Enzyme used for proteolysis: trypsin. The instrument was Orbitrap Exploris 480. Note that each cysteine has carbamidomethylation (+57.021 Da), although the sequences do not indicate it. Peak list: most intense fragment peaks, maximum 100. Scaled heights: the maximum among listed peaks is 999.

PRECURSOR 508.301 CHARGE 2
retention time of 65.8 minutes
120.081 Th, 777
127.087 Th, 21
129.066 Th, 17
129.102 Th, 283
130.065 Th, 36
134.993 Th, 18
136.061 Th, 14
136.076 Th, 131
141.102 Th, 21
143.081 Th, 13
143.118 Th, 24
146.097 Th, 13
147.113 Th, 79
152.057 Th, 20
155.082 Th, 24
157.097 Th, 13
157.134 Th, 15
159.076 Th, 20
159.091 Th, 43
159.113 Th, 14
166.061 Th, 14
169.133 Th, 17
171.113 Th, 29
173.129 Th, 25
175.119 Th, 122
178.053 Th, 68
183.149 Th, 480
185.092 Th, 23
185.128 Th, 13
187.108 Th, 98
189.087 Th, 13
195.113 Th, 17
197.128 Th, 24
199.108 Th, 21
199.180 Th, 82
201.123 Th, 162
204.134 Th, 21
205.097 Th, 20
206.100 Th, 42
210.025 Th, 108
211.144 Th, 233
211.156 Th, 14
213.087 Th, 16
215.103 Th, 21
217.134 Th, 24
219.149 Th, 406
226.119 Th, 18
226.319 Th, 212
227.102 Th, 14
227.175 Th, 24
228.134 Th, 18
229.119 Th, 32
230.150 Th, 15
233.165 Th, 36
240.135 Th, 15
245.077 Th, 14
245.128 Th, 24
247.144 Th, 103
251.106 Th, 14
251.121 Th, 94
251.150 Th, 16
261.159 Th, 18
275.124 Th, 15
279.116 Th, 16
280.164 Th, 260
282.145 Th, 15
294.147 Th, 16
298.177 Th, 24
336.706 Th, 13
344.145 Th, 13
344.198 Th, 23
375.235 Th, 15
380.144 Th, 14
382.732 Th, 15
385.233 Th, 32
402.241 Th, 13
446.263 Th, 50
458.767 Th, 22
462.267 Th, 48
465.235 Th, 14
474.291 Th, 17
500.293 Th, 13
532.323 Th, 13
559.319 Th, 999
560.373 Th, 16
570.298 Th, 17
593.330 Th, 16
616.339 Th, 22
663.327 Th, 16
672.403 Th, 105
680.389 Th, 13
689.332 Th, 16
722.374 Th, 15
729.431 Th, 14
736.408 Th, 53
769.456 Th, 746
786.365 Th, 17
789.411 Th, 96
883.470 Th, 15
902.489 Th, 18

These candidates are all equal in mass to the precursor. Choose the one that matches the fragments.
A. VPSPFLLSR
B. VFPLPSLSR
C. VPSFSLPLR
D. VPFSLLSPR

Option B. b and y ions matched: 4 for A, 12 for B, 3 for C and 6 for D.

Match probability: 99%
Assigned peaks:
120.081 immonium F
157.097 PS-CO internal
173.129 SL-CO internal
175.119 y1
183.149 PL-CO internal
185.092 PS internal
201.123 SL internal
211.144 PL internal
219.149 a2
245.128 y2-NH3
247.144 b2
280.164 y5++
298.177 LPS internal
336.706 y6++
344.198 b3
375.235 y3
385.233 y7++
458.767 y8++
462.267 y4
559.319 y5
672.403 y6
769.456 y7